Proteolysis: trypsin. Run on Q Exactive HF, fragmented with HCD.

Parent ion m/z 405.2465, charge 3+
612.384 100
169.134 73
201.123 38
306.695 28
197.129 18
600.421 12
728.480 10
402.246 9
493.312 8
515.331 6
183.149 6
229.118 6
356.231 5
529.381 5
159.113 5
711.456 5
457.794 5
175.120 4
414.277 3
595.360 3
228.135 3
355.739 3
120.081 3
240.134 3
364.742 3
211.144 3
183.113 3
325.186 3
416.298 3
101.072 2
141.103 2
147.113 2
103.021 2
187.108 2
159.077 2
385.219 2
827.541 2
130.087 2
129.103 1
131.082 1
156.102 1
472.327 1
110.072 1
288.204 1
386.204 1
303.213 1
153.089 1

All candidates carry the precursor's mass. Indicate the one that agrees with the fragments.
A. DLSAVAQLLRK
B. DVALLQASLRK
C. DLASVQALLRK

Option C, DLASVQALLRK.

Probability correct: 0.99
Fragment assignments: 201.123 (a2), 600.421 (y5), 728.480 (y6), 493.312 (y9++), 229.118 (b2), 356.231 (y6-NH3++), 529.381 (y4), 711.456 (y6-NH3), 457.794 (y8++), 414.277 (y7++), 364.742 (y6++), 416.298 (y3), 101.072 (imm(Q)), 147.113 (y1), 827.541 (y7), 130.087 (y1-NH3), 129.103 (y1-H2O), 386.204 (internal-ASVQ), 303.213 (y2)